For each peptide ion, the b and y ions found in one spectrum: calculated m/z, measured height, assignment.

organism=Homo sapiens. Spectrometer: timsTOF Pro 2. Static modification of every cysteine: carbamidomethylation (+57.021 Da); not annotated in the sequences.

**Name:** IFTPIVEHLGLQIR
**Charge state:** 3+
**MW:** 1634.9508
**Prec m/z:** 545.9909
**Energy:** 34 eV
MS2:
261.160 [23.7] <b2>;
288.203 [20.2] <y2>;
362.207 [30.2] <b3>;
416.262 [24.3] <y3>;
418.759 [20.4] <y7(2+)>;
459.260 [11.7] <b4>;
483.280 [21.5] <y8(2+)>;
529.346 [15.3] <y4>;
532.814 [49.0] <y9(2+)>;
572.344 [13.4] <b5>;
586.367 [97.6] <y5>;
589.356 [17.2] <y10(2+)>;
637.883 [72.5] <y11(2+)>;
688.406 [20.4] <y12(2+)>;
699.451 [100.0] <y6>;
836.510 [79.3] <y7>;
965.553 [27.0] <y8>;
1064.621 [52.3] <y9>;
1177.705 [13.1] <y10>;
1274.758 [5.2] <y11>

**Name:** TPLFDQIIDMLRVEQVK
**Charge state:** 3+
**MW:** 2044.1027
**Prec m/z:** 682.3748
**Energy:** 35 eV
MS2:
374.240 [54.1] <y3>;
459.260 [40.2] <b4>;
501.792 [50.8] <y8(2+)>;
559.305 [100.0] <y9(2+)>;
574.287 [35.3] <b5>;
602.351 [44.3] <y5>;
702.346 [54.9] <b6>;
736.419 [62.3] <y12(2+)>;
793.932 [73.8] <y13(2+)>;
867.466 [58.2] <y14(2+)>;
924.008 [54.9] <y15(2+)>;
1002.576 [16.4] <y8>;
1230.688 [44.3] <y10>;
1343.771 [17.2] <y11>

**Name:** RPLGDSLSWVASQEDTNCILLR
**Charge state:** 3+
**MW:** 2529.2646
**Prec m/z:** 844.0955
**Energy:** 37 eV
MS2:
506.764 [66.1] <b9(2+)>;
626.326 [100.0] <b6>;
674.402 [33.9] <y5>;
739.410 [25.8] <b7>;
826.442 [7.3] <b8>;
889.492 [25.0] <y7>;
1004.519 [58.9] <y8>;
1012.521 [29.0] <b9>;
1065.500 [34.7] <b19(2+)>;
1111.589 [24.2] <b10>;
1133.562 [25.8] <y9>;
1182.627 [58.9] <b11>;
1269.659 [7.3] <b12>;
1348.653 [48.4] <y11>;
1419.690 [31.4] <y12>

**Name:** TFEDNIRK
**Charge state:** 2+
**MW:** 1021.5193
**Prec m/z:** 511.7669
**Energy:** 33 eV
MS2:
249.123 [46.3] <b2>;
303.214 [44.7] <y2>;
416.298 [32.6] <y3>;
493.193 [5.3] <b4>;
530.341 [100.0] <y4>;
607.236 [37.9] <b5>;
645.368 [64.7] <y5>;
774.410 [38.9] <y6>;
921.479 [32.6] <y7>

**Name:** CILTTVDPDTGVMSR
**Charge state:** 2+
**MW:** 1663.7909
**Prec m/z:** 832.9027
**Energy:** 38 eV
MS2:
274.122 [97.8] <b2>;
387.206 [23.6] <b3>;
393.191 [46.1] <y3>;
488.254 [89.9] <b4>;
549.281 [65.2] <y5>;
589.301 [62.9] <b5>;
650.329 [32.6] <y6>;
688.370 [76.4] <b6>;
765.356 [51.7] <y7>;
803.397 [70.8] <b7>;
862.409 [100.0] <y8>;
977.436 [27.0] <y9>;
1076.504 [56.2] <y10>;
1177.552 [50.6] <y11>;
1278.599 [23.6] <y12>;
1391.683 [54.0] <y13>

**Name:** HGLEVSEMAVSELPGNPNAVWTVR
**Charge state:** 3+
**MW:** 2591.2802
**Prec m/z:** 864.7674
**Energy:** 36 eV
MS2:
375.235 [31.4] <y3>;
442.203 [34.9] <b8(2+)>;
471.761 [82.5] <y8(2+)>;
477.721 [90.4] <b9(2+)>;
527.255 [69.4] <b10(2+)>;
528.783 [39.3] <y9(2+)>;
536.283 [7.9] <b5>;
561.314 [52.0] <y4>;
570.771 [32.3] <b11(2+)>;
605.820 [100.0] <y11(2+)>;
623.315 [28.8] <b6>;
635.293 [34.9] <b12(2+)>;
660.383 [27.1] <y5>;
662.362 [32.3] <y12(2+)>;
691.835 [27.5] <b13(2+)>;
731.420 [31.4] <y6>;
740.361 [36.7] <b14(2+)>;
752.357 [45.4] <b7>;
845.463 [28.8] <y7>;
883.398 [35.8] <b8>;
942.516 [35.4] <y8>;
954.435 [4.4] <b9>;
985.494 [40.2] <y18(2+)>;
1053.503 [28.0] <b10>;
1056.558 [3.9] <y9>;
1078.544 [18.3] <y20(2+)>;
1113.580 [11.4] <y10>;
1140.535 [11.4] <b11>;
1210.633 [35.8] <y11>;
1269.578 [39.7] <b12>;
1323.717 [8.7] <y12>;
1382.662 [8.7] <b13>;
1539.791 [35.8] <y14>

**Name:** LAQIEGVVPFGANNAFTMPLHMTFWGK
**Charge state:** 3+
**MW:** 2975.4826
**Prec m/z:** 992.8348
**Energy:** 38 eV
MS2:
313.187 [58.0] <b3>;
426.271 [17.3] <b4>;
537.282 [33.3] <y4>;
555.314 [33.3] <b5>;
612.335 [24.0] <b6>;
711.404 [96.0] <b7>;
769.370 [30.7] <y6>;
810.472 [100.0] <b8>;
906.429 [32.0] <y7>;
907.525 [23.3] <b9>;
961.956 [49.3] <y17(2+)>;
1035.490 [46.0] <y18(2+)>;
1084.016 [41.3] <y19(2+)>;
1116.566 [15.3] <y9>;
1133.550 [53.3] <y20(2+)>;
1183.085 [41.3] <y21(2+)>;
1211.595 [44.0] <y22(2+)>;
1276.117 [58.0] <y23(2+)>;
1348.654 [48.0] <y11>;
1495.723 [48.0] <y12>

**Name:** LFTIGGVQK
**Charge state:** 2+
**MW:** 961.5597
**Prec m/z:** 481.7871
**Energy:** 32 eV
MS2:
261.160 [40.5] <b2>;
275.171 [100.0] <y2>;
431.261 [53.6] <y4>;
488.283 [14.4] <y5>;
532.313 [22.2] <b5>;
601.367 [68.0] <y6>;
702.414 [32.0] <y7>;
849.483 [35.3] <y8>

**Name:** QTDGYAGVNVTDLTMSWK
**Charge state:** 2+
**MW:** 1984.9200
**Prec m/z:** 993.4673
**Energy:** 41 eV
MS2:
551.265 [72.5] <y4>;
565.225 [70.0] <b5>;
636.262 [43.8] <b6>;
693.284 [100.0] <b7>;
792.352 [13.7] <b8>;
1005.464 [97.5] <b10>;
1106.511 [93.8] <b11>;
1293.651 [12.5] <y11>;
1421.709 [38.7] <y13>